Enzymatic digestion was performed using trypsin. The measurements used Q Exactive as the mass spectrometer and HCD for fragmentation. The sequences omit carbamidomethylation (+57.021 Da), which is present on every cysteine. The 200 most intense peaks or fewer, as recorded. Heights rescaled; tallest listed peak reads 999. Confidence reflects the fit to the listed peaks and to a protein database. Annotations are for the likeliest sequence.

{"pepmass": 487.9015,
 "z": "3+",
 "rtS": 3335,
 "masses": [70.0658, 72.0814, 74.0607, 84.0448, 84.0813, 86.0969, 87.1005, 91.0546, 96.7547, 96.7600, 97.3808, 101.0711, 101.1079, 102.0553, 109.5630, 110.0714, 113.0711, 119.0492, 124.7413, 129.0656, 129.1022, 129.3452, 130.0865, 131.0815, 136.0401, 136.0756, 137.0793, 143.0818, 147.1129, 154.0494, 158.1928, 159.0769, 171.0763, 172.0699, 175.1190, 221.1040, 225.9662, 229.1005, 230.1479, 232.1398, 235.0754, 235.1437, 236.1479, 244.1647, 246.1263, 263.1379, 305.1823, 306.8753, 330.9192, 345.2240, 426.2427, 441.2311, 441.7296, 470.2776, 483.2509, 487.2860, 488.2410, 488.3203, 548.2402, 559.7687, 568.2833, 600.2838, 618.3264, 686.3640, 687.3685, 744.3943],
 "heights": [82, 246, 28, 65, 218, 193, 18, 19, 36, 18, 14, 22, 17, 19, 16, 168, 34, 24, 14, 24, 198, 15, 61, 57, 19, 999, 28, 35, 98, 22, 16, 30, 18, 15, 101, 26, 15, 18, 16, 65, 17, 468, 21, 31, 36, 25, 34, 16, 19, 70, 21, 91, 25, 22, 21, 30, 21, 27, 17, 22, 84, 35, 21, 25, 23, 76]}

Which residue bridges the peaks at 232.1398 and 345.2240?
Observed 113.0842, residue mass 113.0841, matched to leucine or isoleucine (L/I).

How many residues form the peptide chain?
Residue count: 13.

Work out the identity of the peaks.
  175.1190 y1 +R
  232.1398 y2 +G
  345.2240 y3 +I
  744.3943 y7
  441.2311 y8^2 +H
  600.2838 y11^2 +GNM(+15.99)
  263.1379 b2 +YV
  568.2833 y11-CH4SO^2
  235.1437 a2
  172.0699 internal-GN
  72.0814 imm(V)
  84.0448 imm(E-H2O)
  86.0969 imm(L/I)
  102.0553 imm(E)
  110.0714 imm(H)
  136.0756 imm(Y)
  87.1005 imm(L/I) isotope
  137.0793 imm(Y) isotope
  236.1479 a2 isotope
  441.7296 y8^2 isotope

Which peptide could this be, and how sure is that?
YVGNM(+15.99)HGNEVIGR
Posterior probability: 0.99
Lower-ranked matches: -

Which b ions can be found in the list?
b2.